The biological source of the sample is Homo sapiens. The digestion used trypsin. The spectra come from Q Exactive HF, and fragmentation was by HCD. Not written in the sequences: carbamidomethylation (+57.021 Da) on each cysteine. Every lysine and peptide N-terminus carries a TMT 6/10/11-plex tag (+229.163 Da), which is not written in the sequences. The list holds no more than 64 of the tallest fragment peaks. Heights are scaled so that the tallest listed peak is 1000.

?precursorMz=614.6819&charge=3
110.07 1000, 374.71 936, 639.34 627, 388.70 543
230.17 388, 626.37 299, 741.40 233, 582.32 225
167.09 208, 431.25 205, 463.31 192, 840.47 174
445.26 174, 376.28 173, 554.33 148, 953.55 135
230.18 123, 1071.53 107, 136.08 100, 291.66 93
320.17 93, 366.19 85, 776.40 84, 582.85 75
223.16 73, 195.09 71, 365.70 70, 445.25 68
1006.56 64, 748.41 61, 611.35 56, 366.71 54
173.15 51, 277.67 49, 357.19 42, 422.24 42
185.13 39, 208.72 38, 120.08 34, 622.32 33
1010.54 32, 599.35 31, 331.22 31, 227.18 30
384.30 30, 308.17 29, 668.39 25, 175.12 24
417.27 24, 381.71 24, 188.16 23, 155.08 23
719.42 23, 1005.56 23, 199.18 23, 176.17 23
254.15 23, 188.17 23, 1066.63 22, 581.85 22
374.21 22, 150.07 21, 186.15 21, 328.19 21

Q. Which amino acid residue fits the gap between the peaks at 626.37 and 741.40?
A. The match is aspartate (D): gap 115.03, residue mass 115.03.

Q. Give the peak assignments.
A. 376.28 (y1); 463.31 (y2); 626.37 (y3); 741.40 (y4); 840.47 (y5); 953.55 (y6); 1066.63 (y7); 331.22 (b1); 445.26 (b2); 582.32 (b3); 291.66 (b3^2); 639.34 (b4); 320.17 (b4^2); 776.40 (b5); 388.70 (b5^2); 445.25 (b6^2); 223.16 (y2-H2O^2); 622.32 (b4-NH3); 417.27 (a2); 554.33 (a3); 611.35 (a4); 748.41 (a5); 167.09 (int. HG-CO); 195.09 (int. HG); 199.18 (int. IL-CO); 227.18 (int. IL); 308.17 (int. GHI); 328.19 (int. LVD); 110.07 (imm(H)); 136.08 (imm(Y)); 230.17 (intact tag)

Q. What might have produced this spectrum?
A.
#1 TNHGHILVDYSK | near certain, 99%

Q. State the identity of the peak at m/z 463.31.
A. You are looking at y2 at m/z 463.31, which corresponds to the last 2 residues (SK), charge 1+.

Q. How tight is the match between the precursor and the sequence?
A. The calculated m/z equals 614.6807; accordingly, the error equals +2.0 ppm.

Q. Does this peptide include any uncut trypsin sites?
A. No site was missed.